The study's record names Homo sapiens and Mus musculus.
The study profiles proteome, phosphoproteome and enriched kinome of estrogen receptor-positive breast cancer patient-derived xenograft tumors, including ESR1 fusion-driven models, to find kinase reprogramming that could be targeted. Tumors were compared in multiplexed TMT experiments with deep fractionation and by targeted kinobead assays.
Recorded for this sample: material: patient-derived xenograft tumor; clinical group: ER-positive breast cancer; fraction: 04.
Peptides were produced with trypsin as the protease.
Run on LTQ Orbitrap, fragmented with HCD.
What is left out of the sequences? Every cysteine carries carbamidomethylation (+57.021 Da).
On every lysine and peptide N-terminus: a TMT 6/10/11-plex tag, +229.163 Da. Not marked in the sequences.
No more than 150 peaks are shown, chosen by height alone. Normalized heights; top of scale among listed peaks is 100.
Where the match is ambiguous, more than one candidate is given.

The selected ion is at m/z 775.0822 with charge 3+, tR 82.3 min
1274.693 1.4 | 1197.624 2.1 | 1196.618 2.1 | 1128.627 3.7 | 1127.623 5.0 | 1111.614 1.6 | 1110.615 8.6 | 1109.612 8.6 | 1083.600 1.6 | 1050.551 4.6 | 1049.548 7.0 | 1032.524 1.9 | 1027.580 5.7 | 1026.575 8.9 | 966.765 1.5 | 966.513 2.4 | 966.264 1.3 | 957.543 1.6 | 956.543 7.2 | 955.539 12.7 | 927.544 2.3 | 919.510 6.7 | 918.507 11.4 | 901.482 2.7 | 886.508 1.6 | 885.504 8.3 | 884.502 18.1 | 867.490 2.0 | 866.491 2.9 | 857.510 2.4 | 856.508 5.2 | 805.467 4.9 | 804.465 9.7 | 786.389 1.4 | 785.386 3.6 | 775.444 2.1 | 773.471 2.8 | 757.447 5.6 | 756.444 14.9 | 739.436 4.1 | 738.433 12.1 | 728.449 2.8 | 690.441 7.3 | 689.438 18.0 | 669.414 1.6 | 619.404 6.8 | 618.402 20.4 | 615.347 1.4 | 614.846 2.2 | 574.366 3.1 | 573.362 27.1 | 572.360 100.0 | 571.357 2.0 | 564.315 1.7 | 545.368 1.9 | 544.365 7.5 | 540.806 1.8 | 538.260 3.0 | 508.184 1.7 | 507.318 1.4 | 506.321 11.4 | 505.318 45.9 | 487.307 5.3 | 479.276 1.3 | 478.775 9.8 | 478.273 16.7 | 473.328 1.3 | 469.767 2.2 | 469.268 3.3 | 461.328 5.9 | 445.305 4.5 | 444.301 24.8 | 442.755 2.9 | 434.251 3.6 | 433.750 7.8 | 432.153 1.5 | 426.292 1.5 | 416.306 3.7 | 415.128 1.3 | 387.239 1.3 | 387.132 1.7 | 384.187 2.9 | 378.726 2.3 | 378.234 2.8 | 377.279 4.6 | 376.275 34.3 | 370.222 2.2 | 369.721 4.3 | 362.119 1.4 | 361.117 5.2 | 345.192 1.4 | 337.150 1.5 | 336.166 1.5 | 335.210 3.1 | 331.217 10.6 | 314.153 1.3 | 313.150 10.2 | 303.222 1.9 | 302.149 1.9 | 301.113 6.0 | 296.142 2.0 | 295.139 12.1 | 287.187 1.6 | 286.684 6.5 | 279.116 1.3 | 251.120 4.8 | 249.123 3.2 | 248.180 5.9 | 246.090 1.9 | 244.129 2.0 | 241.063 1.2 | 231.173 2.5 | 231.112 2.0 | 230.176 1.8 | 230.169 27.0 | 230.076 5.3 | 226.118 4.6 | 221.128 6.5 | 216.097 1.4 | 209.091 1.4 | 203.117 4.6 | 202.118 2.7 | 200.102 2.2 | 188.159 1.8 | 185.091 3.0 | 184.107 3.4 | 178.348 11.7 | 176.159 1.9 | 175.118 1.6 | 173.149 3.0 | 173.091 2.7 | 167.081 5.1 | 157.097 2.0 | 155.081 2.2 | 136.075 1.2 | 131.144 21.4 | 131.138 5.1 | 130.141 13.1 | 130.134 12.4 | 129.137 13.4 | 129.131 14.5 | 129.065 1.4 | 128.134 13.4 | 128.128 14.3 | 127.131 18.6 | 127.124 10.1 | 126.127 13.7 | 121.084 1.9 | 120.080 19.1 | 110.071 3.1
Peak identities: {"572.36": "b3", "505.32": "y2", "376.28": "y1", "573.36": "b3 M+1", "230.17": "intact tag", "444.30": "b2", "131.14": "reporter ion", "618.40": "y3", "120.08": "imm F", "127.13": "reporter ion", "884.50": "b6", "689.44": "y4", "756.44": "b5", "129.13": "reporter ion", "128.13": "reporter ion", "126.13": "reporter ion", "128.13": "reporter ion", "129.14": "reporter ion", "130.14": "reporter ion", "955.54": "b7", "130.13": "reporter ion", "295.14": "QPS-H2O internal", "738.43": "b5-H2O", "506.32": "y2 M+1", "918.51": "y6", "331.22": "b1", "313.15": "QPS internal", "127.12": "reporter ion", "804.47": "y5", "1026.58": "b8", "1110.62": "b9-H2O M+1", "1109.61": "b9-H2O", "885.50": "b6 M+1", "544.37": "a3", "690.44": "y4 M+1", "956.54": "b7 M+1", "1049.55": "y7", "619.40": "y3 M+1", "919.51": "y6 M+1", "221.13": "TF-CO internal", "301.11": "NDA internal", "1027.58": "b8 M+1", "757.45": "b5 M+1", "230.08": "ND internal", "487.31": "y2-H2O", "856.51": "a6", "361.12": "MND internal", "131.14": "reporter ion", "167.08": "PS-H2O internal", "1127.62": "b9", "805.47": "y5 M+1", "251.12": "FM-CO internal", "226.12": "QP internal", "377.28": "y1 M+1", "1050.55": "y7 M+1", "445.31": "b2 M+1", "739.44": "b5-H2O M+1", "1128.63": "b9 M+1", "416.31": "a2", "249.12": "TF internal", "574.37": "b3 M+2", "185.09": "PS internal", "866.49": "b6-H2O", "384.19": "PSQA internal", "728.45": "a5", "901.48": "y6-NH3", "173.09": "AT internal", "231.17": "intact tag M+1", "857.51": "a6 M+1", "927.54": "a7", "200.10": "QA internal", "155.08": "AT-H2O internal", "1196.62": "y8", "1197.62": "y8 M+1", "296.14": "QPS-H2O internal M+1", "157.10": "PS-CO internal", "231.11": "TF-H2O internal", "867.49": "b6-H2O M+1", "244.13": "AAT internal", "545.37": "a3 M+1", "246.09": "MN internal", "121.08": "imm F M+1", "1032.52": "y7-NH3", "303.22": "a1", "508.18": "FMND internal", "1111.61": "b9-H2O M+2", "669.41": "b4", "886.51": "b6 M+2", "957.54": "b7 M+2", "426.29": "b2-H2O", "432.15": "MNDA internal", "216.10": "SQ internal", "1274.69": "b10", "362.12": "MND internal M+1", "314.15": "QPS internal M+1", "279.12": "FM internal"}
Peptide call: TIQPSQAATFMNDAIEK (almost certain, 99%)
Mass error: -2.0 ppm | Share of listed intensity explained: 84% | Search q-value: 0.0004 | Cleavage: one end was not made by the enzyme | Stretches of unproven order: none